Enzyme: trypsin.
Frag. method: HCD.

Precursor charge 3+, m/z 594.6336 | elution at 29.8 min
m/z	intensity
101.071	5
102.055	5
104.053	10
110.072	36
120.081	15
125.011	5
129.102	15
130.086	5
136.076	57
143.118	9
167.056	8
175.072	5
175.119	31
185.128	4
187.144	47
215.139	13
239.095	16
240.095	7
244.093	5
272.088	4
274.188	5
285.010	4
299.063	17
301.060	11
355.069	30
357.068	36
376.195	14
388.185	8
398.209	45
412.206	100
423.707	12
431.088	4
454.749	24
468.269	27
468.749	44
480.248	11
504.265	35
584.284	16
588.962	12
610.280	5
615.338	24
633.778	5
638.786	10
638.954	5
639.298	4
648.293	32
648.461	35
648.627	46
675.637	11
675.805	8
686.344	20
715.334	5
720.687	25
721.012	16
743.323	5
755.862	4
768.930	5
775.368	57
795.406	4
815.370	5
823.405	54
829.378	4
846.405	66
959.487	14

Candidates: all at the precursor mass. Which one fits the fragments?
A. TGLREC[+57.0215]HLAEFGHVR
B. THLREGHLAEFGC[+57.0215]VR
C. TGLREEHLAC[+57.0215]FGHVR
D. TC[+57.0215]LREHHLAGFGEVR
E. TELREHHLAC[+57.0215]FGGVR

Option C. b and y ions matched to peaks: 6 for A, 2 for B, 16 for C, 2 for D and 2 for E.

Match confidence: 0.99
Peaks accounted for: 102.055 -> imm. E, 110.072 -> imm. H, 120.081 -> imm. F, 175.119 -> y1+, 185.128 -> LA internal, 274.188 -> y2+, 388.185 -> y6++, 412.206 -> b7++, 423.707 -> y7++, 468.269 -> y4+, 468.749 -> b8++, 480.248 -> y8++, 504.265 -> b9++, 584.284 -> b10++, 588.962 -> precursor-NH3+++, 615.338 -> y5+, 686.344 -> b6+, 775.368 -> y6+, 795.406 -> a7+, 823.405 -> b7+, 829.378 -> y7-NH3+, 846.405 -> y7+, 959.487 -> y8+